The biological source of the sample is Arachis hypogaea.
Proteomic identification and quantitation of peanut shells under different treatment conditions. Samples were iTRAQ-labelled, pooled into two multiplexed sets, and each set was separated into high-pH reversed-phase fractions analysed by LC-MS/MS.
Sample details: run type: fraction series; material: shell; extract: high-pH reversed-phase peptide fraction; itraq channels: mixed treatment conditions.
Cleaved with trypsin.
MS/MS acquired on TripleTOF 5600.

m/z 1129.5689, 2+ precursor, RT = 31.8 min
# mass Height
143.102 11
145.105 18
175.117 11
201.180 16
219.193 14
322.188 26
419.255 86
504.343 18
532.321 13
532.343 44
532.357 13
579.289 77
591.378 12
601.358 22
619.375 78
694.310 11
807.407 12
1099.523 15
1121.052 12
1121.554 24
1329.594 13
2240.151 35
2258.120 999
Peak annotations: 175.117 y1 | 322.188 y2 | 419.255 b1 | 504.343 a2 | 532.343 b2 | 579.289 y4 | 591.378 a3 | 601.358 b3-H2O | 619.375 b3 | 694.310 y5 | 807.407 y6 | 1099.523 y8 | 1121.052 prec-NH3 2+ | 1121.554 prec-NH3 2+ iso1 | 1329.594 y10 | 2258.120 prec
Proposed sequence: [iTRAQ8plex]-NLSPNVTEYEIDQEFR (almost certain)
Mods: an iTRAQ 8-plex tag on the N-terminus
Formula: C92[13C]7H152N25[15N]O34
Error: +2.8 ppm
Matched intensity: 92%
Backbone bonds with an ion: 10 of 15
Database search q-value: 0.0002
Neutral mass: 2257.123 Da